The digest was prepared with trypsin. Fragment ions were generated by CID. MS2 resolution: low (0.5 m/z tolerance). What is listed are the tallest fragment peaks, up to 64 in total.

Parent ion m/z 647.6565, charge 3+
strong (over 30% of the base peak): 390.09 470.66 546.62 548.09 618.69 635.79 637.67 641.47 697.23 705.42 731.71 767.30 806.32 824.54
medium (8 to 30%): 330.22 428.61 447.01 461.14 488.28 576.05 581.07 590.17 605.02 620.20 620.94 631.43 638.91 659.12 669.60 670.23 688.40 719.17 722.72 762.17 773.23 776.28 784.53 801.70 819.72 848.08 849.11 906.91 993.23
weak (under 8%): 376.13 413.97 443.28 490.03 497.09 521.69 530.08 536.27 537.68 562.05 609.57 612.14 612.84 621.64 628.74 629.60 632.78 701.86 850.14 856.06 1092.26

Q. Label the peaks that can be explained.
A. y3 +SQR = 390.09 | y4 +A = 461.14 | y5 +S = 548.09 | y7 +LT = 762.17 | b3 +[TMT6plex]-SQM = 576.05 | b8 = 993.23 | b8^2 = 497.09 | b10^2 +VS = 590.17 | b12^2 +LT = 697.23 | b14^2 +SA = 776.28 | b15^2 +S = 819.72 | y5-H2O = 530.08 | b8-H2O^2 = 488.28 | b10-H2O^2 = 581.07 | b11-H2O^2 = 637.67 | b12-H2O^2 = 688.40 | b13-H2O^2 = 731.71 | b14-H2O^2 = 767.30 | y11^2 or b9^2 = 546.62 | b6 or y8 = 849.11 | p-H2O^3 = 641.47

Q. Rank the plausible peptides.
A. [TMT6plex]-SQMSADSGVSLTSASQR
Match confidence: 99%
Not ruled out: none

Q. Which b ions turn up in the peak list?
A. b3, b8, b10, b12, b14 and b15.

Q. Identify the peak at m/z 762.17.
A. The ion y7 gives the peak at m/z 762.17; it corresponds to the last 7 residues (LTSASQR), charge 1+.

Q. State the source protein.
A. MAP kinase-activating death domain protein (Madd, Q80U28), residues 1156 to 1172.